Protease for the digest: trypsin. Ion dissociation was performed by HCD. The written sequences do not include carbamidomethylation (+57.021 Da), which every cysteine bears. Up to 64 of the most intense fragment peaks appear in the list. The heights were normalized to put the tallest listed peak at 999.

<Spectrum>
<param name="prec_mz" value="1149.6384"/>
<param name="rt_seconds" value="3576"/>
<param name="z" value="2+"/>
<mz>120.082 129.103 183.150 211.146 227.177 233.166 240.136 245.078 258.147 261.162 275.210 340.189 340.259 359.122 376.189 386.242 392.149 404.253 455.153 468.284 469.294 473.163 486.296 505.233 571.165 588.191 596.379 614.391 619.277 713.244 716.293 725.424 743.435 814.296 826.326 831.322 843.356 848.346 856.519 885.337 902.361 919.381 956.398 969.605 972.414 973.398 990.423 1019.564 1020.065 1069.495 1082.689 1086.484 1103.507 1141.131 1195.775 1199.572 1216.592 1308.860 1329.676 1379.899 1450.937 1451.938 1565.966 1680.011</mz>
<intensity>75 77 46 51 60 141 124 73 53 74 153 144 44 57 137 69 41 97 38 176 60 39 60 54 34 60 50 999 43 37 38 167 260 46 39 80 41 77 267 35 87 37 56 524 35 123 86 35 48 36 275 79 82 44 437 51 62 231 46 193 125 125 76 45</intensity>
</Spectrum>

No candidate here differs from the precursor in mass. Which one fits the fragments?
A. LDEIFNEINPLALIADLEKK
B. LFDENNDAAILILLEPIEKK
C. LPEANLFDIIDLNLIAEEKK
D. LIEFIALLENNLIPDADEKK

Best fit: B

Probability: 0.99
Explained peaks: 120.082 -> F immonium | 129.103 -> y1-H2O | 183.150 -> PI-CO internal | 211.146 -> PI internal | 227.177 -> IL internal | 233.166 -> a2 | 240.136 -> EK-H2O internal | 245.078 -> DE internal | 258.147 -> EK internal | 261.162 -> b2 | 275.210 -> y2 | 340.189 -> LEP internal | 340.259 -> ILI internal | 359.122 -> DEN internal | 376.189 -> b3 | 386.242 -> y3-H2O | 392.149 -> FDE internal | 404.253 -> y3 | 468.284 -> PIEK internal | 473.163 -> DENN internal | 505.233 -> b4 | 596.379 -> y5-H2O | 614.391 -> y5 | 619.277 -> b5 | 716.293 -> b6-NH3 | 725.424 -> y6-H2O | 743.435 -> y6 | 831.322 -> b7-NH3 | 848.346 -> b7 | 856.519 -> y7 | 902.361 -> b8-NH3 | 919.381 -> b8 | 969.605 -> y8 | 972.414 -> b9-H2O | 973.398 -> b9-NH3 | 990.423 -> b9 | 1019.564 -> y18++ | 1020.065 -> y18++ iso1 | 1082.689 -> y9 | 1086.484 -> b10-NH3 | 1103.507 -> b10 | 1141.131 -> prec-NH3++ | 1195.775 -> y10 | 1199.572 -> b11-NH3 | 1216.592 -> b11 | 1308.860 -> y11 | 1329.676 -> b12 | 1379.899 -> y12 | 1450.937 -> y13 | 1451.938 -> y13 iso1 | 1565.966 -> y14 | 1680.011 -> y15